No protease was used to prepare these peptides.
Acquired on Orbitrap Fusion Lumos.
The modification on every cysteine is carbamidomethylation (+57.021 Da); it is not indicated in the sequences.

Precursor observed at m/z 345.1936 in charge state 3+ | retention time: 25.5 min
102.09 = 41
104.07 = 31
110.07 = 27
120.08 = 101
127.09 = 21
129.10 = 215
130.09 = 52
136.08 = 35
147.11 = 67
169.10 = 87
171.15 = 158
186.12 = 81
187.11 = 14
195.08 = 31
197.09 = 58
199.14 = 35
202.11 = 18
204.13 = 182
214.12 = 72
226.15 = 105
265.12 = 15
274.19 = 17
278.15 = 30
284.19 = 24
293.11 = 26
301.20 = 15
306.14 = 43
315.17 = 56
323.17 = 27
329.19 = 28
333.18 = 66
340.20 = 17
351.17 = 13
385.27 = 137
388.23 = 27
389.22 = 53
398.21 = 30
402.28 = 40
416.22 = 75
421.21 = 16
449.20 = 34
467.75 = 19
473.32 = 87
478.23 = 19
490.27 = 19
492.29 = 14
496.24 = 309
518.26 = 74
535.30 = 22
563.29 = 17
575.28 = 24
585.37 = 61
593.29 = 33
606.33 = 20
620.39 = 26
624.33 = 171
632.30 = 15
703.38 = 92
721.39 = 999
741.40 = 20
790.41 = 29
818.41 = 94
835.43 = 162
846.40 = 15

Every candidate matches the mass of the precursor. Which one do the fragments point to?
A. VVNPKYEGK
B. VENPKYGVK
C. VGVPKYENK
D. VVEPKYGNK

Final answer: A, VVNPKYEGK.

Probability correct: 99%
Ion assignments:
129.10: y1-H2O
130.09: y1-NH3
136.08: Imm-Y
147.11: y1
171.15: a2
186.12: y2-H2O
187.11: y2-NH3
199.14: b2
204.13: y2
214.12: int. VN
226.15: int. PK
265.12: int. YE-CO
293.11: int. YE
315.17: y3-H2O
333.18: y3
340.20: int. NPK
389.22: int. PKY
421.21: int. KYE
467.75: y8^2+
478.23: y4-H2O
496.24: y4
518.26: int. PKYE
575.28: int. PKYEG
606.33: y5-H2O
624.33: y5
703.38: y6-H2O
721.39: y6
818.41: y7-NH3
835.43: y7